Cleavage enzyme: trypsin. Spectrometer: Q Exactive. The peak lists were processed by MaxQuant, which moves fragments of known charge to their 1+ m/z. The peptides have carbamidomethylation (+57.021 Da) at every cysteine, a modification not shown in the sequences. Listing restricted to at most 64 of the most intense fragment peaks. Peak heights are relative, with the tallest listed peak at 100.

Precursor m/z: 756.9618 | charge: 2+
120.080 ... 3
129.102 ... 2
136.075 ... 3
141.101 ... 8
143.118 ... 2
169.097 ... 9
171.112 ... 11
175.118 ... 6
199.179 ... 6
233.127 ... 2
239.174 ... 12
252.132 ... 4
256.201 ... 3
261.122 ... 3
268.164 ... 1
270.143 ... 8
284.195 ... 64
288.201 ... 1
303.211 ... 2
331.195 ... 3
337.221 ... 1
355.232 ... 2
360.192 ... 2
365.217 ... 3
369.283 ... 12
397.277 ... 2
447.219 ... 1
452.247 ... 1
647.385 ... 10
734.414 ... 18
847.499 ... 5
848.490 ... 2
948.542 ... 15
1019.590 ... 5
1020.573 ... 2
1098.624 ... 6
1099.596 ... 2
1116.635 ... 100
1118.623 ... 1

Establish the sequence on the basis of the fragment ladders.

The 2+ precursor ion, m/z 756.9618, has neutral mass 1511.909 Da.

Reading from the C-terminal end, the y series starts at water plus a proton (19.018):
y1 175.118: +156.100 = R
y2 288.201: +113.083 = L/I
y ion 647.385: +359.184 = a gap (residues unknown)
y ion 734.414: +87.029 = S
y ion 847.499: +113.085 = L/I
y ion 948.542: +101.043 = T
y ion 1019.590: +71.048 = A
y ion 1116.635: +97.045 = P
Last y -> MH+ (whole peptide): 396.28 = a gap (residues unknown)

b ions: N-terminus first, starting mass one proton (1.007):
b2 171.112: +170.105 = perhaps A + V, or G + L/I (order unknown)
b3 284.195: +113.083 = L/I
b4 397.277: +113.082 = L/I

These singly charged ions give only part of the sequence: [170.105 Da]LLPATLS[359.184 Da]LR. Leu and Ile weigh the same, so both are written L.

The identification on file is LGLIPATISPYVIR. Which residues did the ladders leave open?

LG accounts for the 170.105 gap (calc. 170.106).
PYV accounts for the 359.184 gap (calc. 359.185).
Peptide mass: 1511.908 Da (calculated).

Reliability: confident
Peak annotations: 175.118 = y1 | 288.201 = y2 | 647.385 = y5 | 734.414 = y6 | 847.499 = y7 | 948.542 = y8 | 1019.590 = y9 | 1116.635 = y10 | 171.112 = b2 | 284.195 = b3 | 397.277 = b4 | 1098.624 = y10-H2O | 143.118 = a2 | 256.201 = a3 | 369.283 = a4 | 141.101 = internal PA-CO | 169.097 = internal PA | 233.127 = internal PY-CO | 252.132 = internal PAT-H2O | 261.122 = internal PY | 270.143 = internal PAT | 360.192 = internal PYV | 447.219 = internal SPYV | 136.075 = imm(Y)